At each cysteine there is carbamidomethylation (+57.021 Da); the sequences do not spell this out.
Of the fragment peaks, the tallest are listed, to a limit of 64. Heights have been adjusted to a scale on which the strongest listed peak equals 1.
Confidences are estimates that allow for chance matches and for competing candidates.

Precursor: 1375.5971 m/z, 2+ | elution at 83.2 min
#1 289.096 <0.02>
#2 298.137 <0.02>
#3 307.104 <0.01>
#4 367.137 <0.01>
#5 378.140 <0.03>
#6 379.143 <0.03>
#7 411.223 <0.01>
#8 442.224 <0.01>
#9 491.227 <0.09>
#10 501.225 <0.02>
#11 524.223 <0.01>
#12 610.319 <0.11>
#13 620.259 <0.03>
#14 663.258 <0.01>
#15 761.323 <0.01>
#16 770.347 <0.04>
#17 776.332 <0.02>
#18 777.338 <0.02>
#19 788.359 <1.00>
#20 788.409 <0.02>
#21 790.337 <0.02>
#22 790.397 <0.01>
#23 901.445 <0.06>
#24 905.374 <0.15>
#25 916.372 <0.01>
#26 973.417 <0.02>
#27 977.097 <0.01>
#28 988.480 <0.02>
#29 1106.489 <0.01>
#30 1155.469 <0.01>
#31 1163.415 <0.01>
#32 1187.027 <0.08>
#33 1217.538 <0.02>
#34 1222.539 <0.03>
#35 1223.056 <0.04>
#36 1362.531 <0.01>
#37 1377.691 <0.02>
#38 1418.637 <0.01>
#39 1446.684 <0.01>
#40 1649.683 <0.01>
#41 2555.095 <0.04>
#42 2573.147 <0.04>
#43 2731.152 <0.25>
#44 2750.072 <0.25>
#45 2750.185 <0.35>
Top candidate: IPECFEEPSDTLDDNSLPAEIAQC (0.90)
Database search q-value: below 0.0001; Residues the ladder does not order: I1-E6, P8-L12, D14-N15, P18-A19, Q23-C24
Peaks accounted for: y2 307.104 | y3 378.140 | y4 491.227 | y5 620.259 | y7 788.359 | y8 901.445 | y9 988.480 | y11 1217.538 | b6 776.332 | b7 905.374 | b12 1418.637 | y2-H2O 289.096 | y7-H2O 770.347 | b23-NH3 2555.095 | p 2750.185 | int. PAE 298.137 | int. LPAE 411.223 | int. PAEIAQ 610.319

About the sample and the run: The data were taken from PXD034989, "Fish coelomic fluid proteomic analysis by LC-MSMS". The peptides come from proteins digested with trypsin. Analysis was carried out on timsTOF Pro.